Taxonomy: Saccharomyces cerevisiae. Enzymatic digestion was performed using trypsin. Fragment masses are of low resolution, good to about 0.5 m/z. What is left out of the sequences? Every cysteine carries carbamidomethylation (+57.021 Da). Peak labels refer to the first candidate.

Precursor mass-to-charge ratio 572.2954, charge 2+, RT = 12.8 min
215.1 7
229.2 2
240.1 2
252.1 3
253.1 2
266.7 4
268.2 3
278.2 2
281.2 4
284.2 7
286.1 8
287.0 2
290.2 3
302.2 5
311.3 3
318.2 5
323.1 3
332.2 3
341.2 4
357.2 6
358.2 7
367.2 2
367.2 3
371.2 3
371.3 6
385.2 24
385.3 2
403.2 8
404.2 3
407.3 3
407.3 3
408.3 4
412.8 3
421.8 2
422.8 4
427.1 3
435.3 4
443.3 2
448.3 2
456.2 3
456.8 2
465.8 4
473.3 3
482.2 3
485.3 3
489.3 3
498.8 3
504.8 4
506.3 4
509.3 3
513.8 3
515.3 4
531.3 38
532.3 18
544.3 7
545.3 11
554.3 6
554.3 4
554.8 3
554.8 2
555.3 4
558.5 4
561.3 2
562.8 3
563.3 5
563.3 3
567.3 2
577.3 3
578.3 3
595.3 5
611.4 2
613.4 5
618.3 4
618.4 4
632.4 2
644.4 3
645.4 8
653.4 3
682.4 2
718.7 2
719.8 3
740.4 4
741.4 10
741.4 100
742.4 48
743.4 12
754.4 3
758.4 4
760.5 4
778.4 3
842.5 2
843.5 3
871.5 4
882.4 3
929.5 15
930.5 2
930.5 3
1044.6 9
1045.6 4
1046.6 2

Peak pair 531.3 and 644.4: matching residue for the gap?
The match is leucine or isoleucine (L/I): gap 113.1, residue mass 113.1.

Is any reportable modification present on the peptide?
No reportable modification.

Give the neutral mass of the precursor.
That works out to 1142.576 Da: (m/z − 1.00728) × 2.

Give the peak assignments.
531.3 is y(4); 644.4 is y(5); 741.4 is y(6); 842.5 is y(7); 929.5 is y(8); 1044.6 is y(9); 215.1 is b(2); 302.2 is b(3); 403.2 is b(4); 613.4 is b(6); 318.2 is y(2)-NH3; 284.2 is b(3)-H2O; 385.2 is b(4)-H2O; 482.2 is b(5)-H2O; 595.3 is b(6)-H2O; 742.4 is y(6) isotope; 930.5 is y(8) isotope; 1045.6 is y(9) isotope

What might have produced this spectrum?
* VDSTPLPVCR: 0.99

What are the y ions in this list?
y4, y5, y6, y7, y8 and y9.